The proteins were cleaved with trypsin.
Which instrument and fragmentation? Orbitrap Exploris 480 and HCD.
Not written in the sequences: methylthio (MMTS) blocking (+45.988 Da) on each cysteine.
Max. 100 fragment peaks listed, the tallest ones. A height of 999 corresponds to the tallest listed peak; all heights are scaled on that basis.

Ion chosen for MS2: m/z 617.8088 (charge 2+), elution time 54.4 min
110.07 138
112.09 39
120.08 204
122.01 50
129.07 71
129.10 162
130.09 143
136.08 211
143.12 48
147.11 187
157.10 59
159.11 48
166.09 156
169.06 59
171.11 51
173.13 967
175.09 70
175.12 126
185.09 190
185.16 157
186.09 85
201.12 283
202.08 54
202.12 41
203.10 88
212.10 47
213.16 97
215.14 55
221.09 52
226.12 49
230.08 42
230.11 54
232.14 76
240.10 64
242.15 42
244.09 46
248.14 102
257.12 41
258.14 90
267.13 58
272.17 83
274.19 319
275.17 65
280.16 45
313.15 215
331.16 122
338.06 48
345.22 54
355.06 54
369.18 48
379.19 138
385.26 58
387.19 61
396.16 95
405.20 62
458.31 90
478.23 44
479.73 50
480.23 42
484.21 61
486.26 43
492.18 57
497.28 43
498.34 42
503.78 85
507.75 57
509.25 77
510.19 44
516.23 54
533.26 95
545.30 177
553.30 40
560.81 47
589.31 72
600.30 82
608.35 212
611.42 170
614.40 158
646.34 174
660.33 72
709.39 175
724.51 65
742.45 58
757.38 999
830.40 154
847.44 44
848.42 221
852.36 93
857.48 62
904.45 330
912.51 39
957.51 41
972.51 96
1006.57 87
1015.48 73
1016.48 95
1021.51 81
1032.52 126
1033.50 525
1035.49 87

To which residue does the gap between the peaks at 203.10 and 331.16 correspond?
Between the peaks lies a gap of 128.06, matching glutamine (Q), for which the residue mass is 128.06.

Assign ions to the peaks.
mz,ion
112.09,imm. R-17
120.08,imm. F
175.12,y1
185.09,b2-18
203.10,b2
274.19,y2
313.15,b3-18
331.16,b3
379.19,y7^2
478.23,b4
507.75,y9-18^2
545.30,y5
660.33,y6
757.38,y7
904.45,y8
1015.48,y9-17
1032.52,y9

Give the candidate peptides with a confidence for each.
  TTQFPDGVDVR (99%)